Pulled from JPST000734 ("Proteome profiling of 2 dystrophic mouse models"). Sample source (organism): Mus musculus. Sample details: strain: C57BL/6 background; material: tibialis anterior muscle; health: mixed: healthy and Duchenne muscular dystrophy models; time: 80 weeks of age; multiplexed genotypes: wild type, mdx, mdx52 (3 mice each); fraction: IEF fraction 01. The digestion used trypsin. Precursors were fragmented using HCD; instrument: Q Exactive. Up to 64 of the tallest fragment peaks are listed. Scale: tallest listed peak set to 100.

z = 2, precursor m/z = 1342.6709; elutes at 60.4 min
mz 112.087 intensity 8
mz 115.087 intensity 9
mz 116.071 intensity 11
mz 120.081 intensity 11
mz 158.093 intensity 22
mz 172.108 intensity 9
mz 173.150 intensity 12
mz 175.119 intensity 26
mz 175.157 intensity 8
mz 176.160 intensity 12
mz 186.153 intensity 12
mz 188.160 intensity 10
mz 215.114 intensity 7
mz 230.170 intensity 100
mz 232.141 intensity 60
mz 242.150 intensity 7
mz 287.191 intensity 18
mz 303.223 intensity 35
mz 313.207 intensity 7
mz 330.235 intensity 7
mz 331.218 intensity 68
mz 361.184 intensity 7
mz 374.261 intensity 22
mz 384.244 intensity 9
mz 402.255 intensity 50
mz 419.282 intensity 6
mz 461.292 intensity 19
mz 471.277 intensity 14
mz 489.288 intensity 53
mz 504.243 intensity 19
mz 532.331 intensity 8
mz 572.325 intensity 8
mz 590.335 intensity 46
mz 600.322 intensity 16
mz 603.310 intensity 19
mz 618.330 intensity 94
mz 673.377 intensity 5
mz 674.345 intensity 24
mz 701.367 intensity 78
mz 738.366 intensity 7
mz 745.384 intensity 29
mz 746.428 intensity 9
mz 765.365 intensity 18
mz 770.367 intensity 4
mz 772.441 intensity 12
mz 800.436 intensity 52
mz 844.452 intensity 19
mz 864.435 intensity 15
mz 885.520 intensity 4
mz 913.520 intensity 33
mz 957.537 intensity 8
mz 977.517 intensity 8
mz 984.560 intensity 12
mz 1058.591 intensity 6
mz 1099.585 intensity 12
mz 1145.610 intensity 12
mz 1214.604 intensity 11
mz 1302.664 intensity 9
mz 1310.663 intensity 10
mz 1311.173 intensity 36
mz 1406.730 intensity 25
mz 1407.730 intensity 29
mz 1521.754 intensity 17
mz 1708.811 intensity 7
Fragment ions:
ion	m/z
whole tag	230.170
b4	618.330
b5-CH4SO	701.367
b1	331.218
y2	232.141
b3	489.288
b6-CH4SO	800.436
b2	402.255
a4	590.335
a1	303.223
b7-CH4SO	913.520
y7	745.384
y13 iso1	1407.730
y1	175.119
y13	1406.730
y6	674.345
y1-NH3	158.093
a2	374.261
y5	603.310
y4	504.243
y8	844.452
a3	461.292
b5	765.365
y14	1521.754
b4-H2O	600.322
b6	864.435
b3-H2O	471.277
b8-CH4SO	984.560
b9-CH4SO	1099.585
y11	1145.610
b10-CH4SO	1214.604
immonium F	120.081
parent-CH4SO²⁺	1310.663
b2-H2O	384.244
b7	977.517
y9	957.537
immonium R-NH3	112.087
y2-NH3	215.114
int VAA	242.150
y3	361.184
y10	1058.591
Likeliest peptide: (tmt)-TASEM(ox)VLADDNFSTIVAAVE(me)EGR
Estimated probability: 85%
Molecular formula: C111[13C]4H187N28[15N]O42S
Monoisotopic mass: 2683.3214 Da
Mass error: +2.2 ppm
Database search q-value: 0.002
Neutral mass: 2683.327 Da